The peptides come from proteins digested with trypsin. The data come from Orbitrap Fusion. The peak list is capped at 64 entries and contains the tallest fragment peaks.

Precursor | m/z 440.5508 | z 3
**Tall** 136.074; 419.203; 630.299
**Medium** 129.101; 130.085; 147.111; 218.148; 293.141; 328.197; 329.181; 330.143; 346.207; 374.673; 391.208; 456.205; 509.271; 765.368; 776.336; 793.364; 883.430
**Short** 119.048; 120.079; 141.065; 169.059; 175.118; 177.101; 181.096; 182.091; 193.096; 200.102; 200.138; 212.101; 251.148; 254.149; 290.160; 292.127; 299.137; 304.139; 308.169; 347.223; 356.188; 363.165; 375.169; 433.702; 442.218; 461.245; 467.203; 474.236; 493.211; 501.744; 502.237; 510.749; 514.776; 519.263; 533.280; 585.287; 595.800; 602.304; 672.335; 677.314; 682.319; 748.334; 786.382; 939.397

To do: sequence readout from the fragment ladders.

Neutral precursor mass: 1318.631 Da, from m/z 440.5508 at charge 3+.

The y-ion series, read from the C-terminus, with a start of 19.018 (water plus a proton):
y1 147.111: +128.093 = K
y2 218.148: +71.037 = A
y3 346.207: +128.059 = Q
y4 509.271: +163.064 = Y
y5 672.335: +163.064 = Y
y6 786.382: +114.047 = N
y7 883.430: +97.048 = P
MH+ exceeds the last y ion by 436.21, corresponding to a stretch that the mass alone does not identify

The steps fix <436.21>PNYYQAK, where a mass stands for residues that they leave open.

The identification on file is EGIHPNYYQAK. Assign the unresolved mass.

Gap 436.21 -> EGIH (436.207)
The whole peptide comes to 1318.631 Da, against 1318.631 measured.

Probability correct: 0.99
Assigned peaks:
| m/z | ion |
|---|---|
| 129.10 | y1-H2O+ |
| 130.09 | y1-NH3+ |
| 136.07 | imm. Y |
| 147.11 | y1+ |
| 169.06 | b2-H2O+ |
| 200.10 | int. QA |
| 200.14 | y2-H2O+ |
| 212.10 | int. PN |
| 218.15 | y2+ |
| 251.15 | int. IH |
| 292.13 | int. YQ |
| 308.17 | int. GIH |
| 328.20 | y3-H2O+ |
| 329.18 | y3-NH3+ |
| 346.21 | y3+ |
| 363.17 | int. YQA |
| 419.20 | b4-H2O+ |
| 433.70 | y7-NH3++ |
| 442.22 | y7++ |
| 502.24 | y8-NH3++ |
| 509.27 | y4+ |
| 510.75 | y8++ |
| 595.80 | y10++ |
| 630.30 | b6-H2O+ |
| 672.34 | y5+ |
| 786.38 | y6+ |
| 793.36 | b7-H2O+ |
| 883.43 | y7+ |